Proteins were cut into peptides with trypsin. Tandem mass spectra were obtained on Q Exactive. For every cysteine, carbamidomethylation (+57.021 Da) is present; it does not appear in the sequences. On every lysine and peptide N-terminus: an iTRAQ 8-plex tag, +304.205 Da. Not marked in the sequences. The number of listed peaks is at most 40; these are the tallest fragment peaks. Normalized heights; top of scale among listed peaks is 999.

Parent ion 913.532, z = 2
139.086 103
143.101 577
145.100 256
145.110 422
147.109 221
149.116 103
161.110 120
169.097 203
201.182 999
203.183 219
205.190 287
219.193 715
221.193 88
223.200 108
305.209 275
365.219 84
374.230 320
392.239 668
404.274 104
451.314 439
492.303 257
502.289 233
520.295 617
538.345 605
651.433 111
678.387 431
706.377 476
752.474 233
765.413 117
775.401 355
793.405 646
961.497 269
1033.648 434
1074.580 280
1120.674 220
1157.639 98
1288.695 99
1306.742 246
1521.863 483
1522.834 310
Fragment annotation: {"y1": 451.314, "y2": 538.345, "y3": 651.433, "y4": 752.474, "y7": 1033.648, "y8": 1120.674, "y9": 1306.742, "b1": 392.239, "b2": 520.295, "b3": 706.377, "b4": 793.405, "b6": 961.497, "b7": 1074.580, "b9": 1288.695, "b2-H2O": 502.289, "b4-H2O": 775.401, "a2": 492.303, "a3": 678.387, "a4": 765.413, "internal PA": 169.097, "whole tag": 305.209}
Peptide call: SQWSPALTISK (confident, 99%)
Modified residues: only the fixed ones
Formula: C69[13C]14H136N20[15N]2O23
Theoretical neutral mass: 1825.0559 Da
Share of listed intensity explained: 56%
Bonds covered: 9 of 10
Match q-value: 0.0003
Precursor neutral mass: 1825.049 Da